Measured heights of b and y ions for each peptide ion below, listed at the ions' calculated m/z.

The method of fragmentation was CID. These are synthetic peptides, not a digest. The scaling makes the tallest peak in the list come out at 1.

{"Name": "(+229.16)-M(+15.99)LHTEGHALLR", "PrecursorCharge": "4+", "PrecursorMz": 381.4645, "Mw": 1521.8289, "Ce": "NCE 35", "m_z": [175.1190, 236.6657, 288.2030, 305.1952, 314.1779, 333.7059, 345.1894, 351.1779, 364.7018, 374.8570, 398.2272, 401.2871, 412.5517, 429.2231, 448.7511, 450.2463, 457.7338, 472.3242, 490.2897, 517.2805, 526.2632, 561.7818, 618.3239, 666.4045], "intensity": [0.064, 0.128, 0.617, 0.064, 0.277, 0.404, 0.234, 1.000, 0.085, 0.192, 0.085, 0.553, 0.043, 0.170, 0.851, 0.085, 0.170, 0.681, 0.085, 0.234, 0.702, 0.192, 0.021, 0.043], "annotation": ["y1", "y4^2", "y2", "y5^2", "b3^2", "y6^2", "y9^3", "b7^3", "b4^2", "b8^3", "y7^2", "y3", "b9^3", "b5^2", "y8^2", "b10^3", "b6^2", "y4", "b2", "y9^2", "b7^2", "b8^2", "b9^2", "y6"]}

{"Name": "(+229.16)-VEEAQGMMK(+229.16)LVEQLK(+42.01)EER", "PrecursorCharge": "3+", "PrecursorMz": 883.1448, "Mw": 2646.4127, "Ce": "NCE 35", "m_z": [304.1616, 329.2386, 433.2041, 458.2812, 487.2511, 587.3238, 603.3097, 658.3609, 716.3937, 731.8936, 771.9563, 786.4195, 788.4356, 837.4765, 837.9698, 843.4410, 844.4523, 902.9968, 931.5075, 966.5204, 973.4949, 974.4814, 995.5368, 1023.0624, 1031.0553, 1072.5634, 1095.5767, 1105.5220, 1108.1151, 1160.0979, 1172.6365, 1185.6473, 1237.1577, 1462.7798, 1542.9053, 1575.8639, 1673.9458, 1674.9323, 1804.9862, 1862.0077], "intensity": [0.120, 0.120, 0.080, 0.240, 0.020, 0.280, 0.140, 0.170, 0.180, 1.000, 0.190, 0.230, 0.760, 0.260, 0.720, 0.250, 0.420, 0.630, 0.410, 0.610, 0.370, 0.270, 0.090, 0.240, 0.730, 0.460, 0.500, 0.100, 0.190, 0.730, 0.550, 0.230, 0.540, 0.030, 0.030, 0.030, 0.020, 0.030, 0.030, 0.010], "annotation": ["y2", "b1", "y3", "b2", "y7^2", "b3", "y4", "b4", "y5", "b9^2", "y10^2", "b5", "b10^2", "y11^2", "b11^2", "b6", "y6", "y12^2", "y13^2", "b13^2", "y7", "b7", "y14^2", "b14^2", "y15^2", "y8", "y16^2", "b8", "b15^2", "y17^2", "b16^2", "y9", "b17^2", "b9", "y10", "b10", "y11", "b11", "y12", "y13"]}

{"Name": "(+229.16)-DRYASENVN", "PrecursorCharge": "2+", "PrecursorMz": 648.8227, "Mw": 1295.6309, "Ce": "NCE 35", "m_z": [345.1971, 346.1721, 368.2030, 411.7190, 475.2147, 476.2403, 501.2982, 533.2618, 562.2467, 582.7960, 633.2839, 735.3987, 796.3472, 822.4307, 951.4733, 952.4483, 1065.5162, 1164.5847], "intensity": [0.110, 0.020, 0.050, 0.030, 0.020, 0.220, 0.040, 0.720, 0.090, 1.000, 0.070, 0.030, 0.020, 0.020, 0.050, 0.090, 0.090, 0.070], "annotation": ["b1", "y3", "b4^2", "b5^2", "y4", "b6^2", "b2", "b7^2", "y5", "b8^2", "y6", "b4", "y7", "b5", "b6", "y8", "b7", "b8"]}

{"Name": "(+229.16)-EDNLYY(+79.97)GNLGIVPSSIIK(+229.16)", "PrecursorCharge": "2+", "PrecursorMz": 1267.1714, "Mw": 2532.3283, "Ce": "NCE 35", "m_z": [376.2757, 474.2397, 489.3598, 588.2827, 602.4438, 689.4759, 701.3668, 776.5079, 864.4301, 873.5607, 972.6291, 973.5337, 1030.5552, 1085.7131, 1088.0686, 1107.4597, 1142.7346, 1164.4812, 1255.8187, 1278.5242, 1369.8616, 1391.6082, 1426.8831, 1448.6296, 1561.7137, 1660.7821, 1669.9127, 1832.9761, 1946.0602], "intensity": [0.070, 0.130, 0.080, 0.050, 0.030, 0.050, 0.080, 0.030, 0.100, 1.000, 0.330, 0.100, 0.010, 0.050, 0.020, 0.140, 0.220, 0.050, 0.030, 0.060, 0.040, 0.170, 0.100, 0.080, 0.300, 0.600, 0.050, 0.040, 0.020], "annotation": ["y1", "b2", "y2", "b3", "y3", "y4", "b4", "y5", "b5", "y6", "y7", "y15^2", "y16^2", "y8", "y17^2", "b6", "y9", "b7", "y10", "b8", "y11", "b9", "y12", "b10", "b11", "b12", "y13", "y14", "y15"]}

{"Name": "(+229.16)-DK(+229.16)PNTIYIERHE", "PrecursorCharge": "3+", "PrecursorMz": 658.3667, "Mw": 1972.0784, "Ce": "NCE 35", "m_z": [285.1194, 285.6352, 345.1971, 351.7312, 400.2575, 441.2205, 457.2790, 507.8029, 564.3448, 570.2631, 587.7962, 636.3226, 645.8765, 683.3471, 702.4550, 766.9399, 814.9515, 844.9904, 846.4105, 913.5507, 959.4945, 1014.5984, 1060.5422, 1127.6825, 1174.5851, 1271.6378], "intensity": [0.080, 0.020, 0.260, 0.150, 0.020, 0.110, 0.140, 0.220, 1.000, 0.220, 0.010, 0.080, 0.340, 0.090, 0.150, 0.240, 0.640, 0.420, 0.370, 0.030, 0.080, 0.010, 0.040, 0.020, 0.020, 0.090], "annotation": ["y2", "y4^2", "b1", "b2^2", "b3^2", "y3", "b4^2", "b5^2", "b6^2", "y4", "y9^2", "y10^2", "b7^2", "y5", "b2", "b9^2", "y11^2", "b10^2", "y6", "b4", "y7", "b5", "y8", "b6", "y9", "y10"]}

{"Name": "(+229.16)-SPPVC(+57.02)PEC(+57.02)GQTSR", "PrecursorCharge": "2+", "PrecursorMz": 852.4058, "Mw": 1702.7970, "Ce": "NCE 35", "m_z": [317.2022, 363.1987, 548.2787, 610.3762, 645.7819, 694.3083, 708.3093, 770.4068, 837.3519, 934.4047, 996.5022, 1094.4353, 1156.5328, 1193.5038, 1290.5565, 1341.6129, 1387.6093, 1529.6926], "intensity": [0.110, 0.010, 0.040, 0.050, 0.050, 1.000, 0.090, 0.070, 0.030, 0.180, 0.070, 0.110, 0.010, 0.020, 0.070, 0.010, 0.330, 0.010], "annotation": ["b1", "y3", "y5", "b4", "y11^2", "y12^2", "y6", "b5", "y7", "y8", "b7", "y9", "b8", "y10", "y11", "b10", "y12", "b12"]}

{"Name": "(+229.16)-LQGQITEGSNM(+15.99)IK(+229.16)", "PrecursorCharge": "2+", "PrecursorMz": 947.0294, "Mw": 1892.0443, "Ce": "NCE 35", "m_z": [376.2757, 471.3128, 656.3929, 769.4769, 870.5247, 894.4916, 999.5672, 1124.5819], "intensity": [0.667, 0.333, 0.667, 0.667, 0.333, 0.667, 1.000, 0.667], "annotation": ["y1", "b2", "b4", "b5", "b6", "y6", "b7", "y8"]}

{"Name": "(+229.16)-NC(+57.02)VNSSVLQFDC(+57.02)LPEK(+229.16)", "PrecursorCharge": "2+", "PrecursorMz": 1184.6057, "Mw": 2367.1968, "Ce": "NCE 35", "m_z": [344.2131, 376.2757, 504.2438, 505.3183, 602.3711, 603.3122, 715.4551, 717.3551, 804.3871, 875.4858, 891.4192, 990.4876, 1103.5717, 1137.5812, 1231.6302, 1265.6398, 1378.6986, 1477.7922, 1493.7256, 1564.8242, 1651.8563, 1653.7562, 1765.8992, 1766.8403, 1864.9677, 1992.9357], "intensity": [0.020, 0.180, 0.110, 0.040, 1.000, 0.280, 0.120, 0.180, 0.130, 0.800, 0.220, 0.670, 0.400, 0.400, 0.350, 0.200, 0.520, 0.180, 0.600, 0.110, 0.100, 0.160, 0.130, 0.430, 0.030, 0.060], "annotation": ["b1", "y1", "b2", "y2", "y3", "b3", "y4", "b4", "b5", "y5", "b6", "b7", "b8", "y7", "b9", "y8", "b10", "y10", "b11", "y11", "y12", "b12", "y13", "b13", "y14", "b15"]}